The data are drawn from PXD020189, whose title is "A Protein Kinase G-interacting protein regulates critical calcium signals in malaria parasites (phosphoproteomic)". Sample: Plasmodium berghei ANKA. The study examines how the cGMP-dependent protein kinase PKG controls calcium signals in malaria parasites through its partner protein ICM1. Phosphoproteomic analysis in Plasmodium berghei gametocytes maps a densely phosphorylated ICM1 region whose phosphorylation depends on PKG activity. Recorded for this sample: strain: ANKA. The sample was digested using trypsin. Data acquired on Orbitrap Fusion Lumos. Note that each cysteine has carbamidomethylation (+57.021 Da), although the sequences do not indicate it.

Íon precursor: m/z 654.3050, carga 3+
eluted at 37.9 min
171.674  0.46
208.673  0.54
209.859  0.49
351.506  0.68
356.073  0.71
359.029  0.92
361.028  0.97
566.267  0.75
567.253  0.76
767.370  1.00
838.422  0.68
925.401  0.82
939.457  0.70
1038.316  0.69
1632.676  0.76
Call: TNHVNTEEPTASIYNDR, fairly high, 90%
Mods: none; Molecular formula: C81H125N25O32; Error: +0.5 ppm; Intensity explained: 37%; Cleavages seen: 5 of 16; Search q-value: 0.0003; Species: Plasmodium berghei; Measured neutral mass: 1959.893 Da
Matched peaks: 767.370 (y6), 925.401 (b8), 567.253 (y4), 566.267 (b5), 939.457 (y8)